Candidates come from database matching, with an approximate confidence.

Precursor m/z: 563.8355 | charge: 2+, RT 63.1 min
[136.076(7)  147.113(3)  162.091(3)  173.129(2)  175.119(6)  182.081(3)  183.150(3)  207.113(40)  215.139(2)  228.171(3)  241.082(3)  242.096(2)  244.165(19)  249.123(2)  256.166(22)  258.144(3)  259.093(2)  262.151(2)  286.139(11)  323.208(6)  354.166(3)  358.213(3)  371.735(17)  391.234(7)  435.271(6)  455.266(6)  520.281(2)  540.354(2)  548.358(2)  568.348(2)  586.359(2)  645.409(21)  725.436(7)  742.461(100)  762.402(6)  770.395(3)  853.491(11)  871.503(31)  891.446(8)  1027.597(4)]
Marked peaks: 175.119: y1 | 435.271: y3 | 548.358: y4 | 645.409: y5 | 323.208: y5^2 | 742.461: y6 | 371.735: y6^2 | 871.503: y7 | 1027.597: y8 | 256.166: b2 | 725.436: y6-NH3 | 853.491: y7-H2O | 228.171: a2 | 258.144: int(K(fo)E-CO) | 286.139: int(K(fo)E) | 358.213: int(PIF) | 455.266: int(PPIF) | 568.348: int(PPIFI)
Match: VK(fo)EPPIFIR, 90%
PTMs: formylation on K2
Formula: C54H87N13O13
Precursor error: +1.6 ppm
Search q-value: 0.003
Protein: Titin (Ttn, A2ASS6)
Species: Mus musculus
Observed mass: 1125.656 Da
Order not fixed by the main ion series: F7-I8

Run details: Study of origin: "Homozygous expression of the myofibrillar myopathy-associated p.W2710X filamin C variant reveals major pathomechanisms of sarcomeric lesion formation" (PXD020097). The sample derives from Mus musculus. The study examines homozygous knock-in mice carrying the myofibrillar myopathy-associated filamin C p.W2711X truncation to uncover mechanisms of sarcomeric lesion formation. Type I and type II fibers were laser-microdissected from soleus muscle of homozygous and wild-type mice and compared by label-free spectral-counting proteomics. Recorded for this sample: material: soleus muscle fiber sarcoplasm, laser-microdissected; extract: tryptic digest. Proteolytic enzyme: trypsin. Measurements were performed with Q Exactive as the instrument.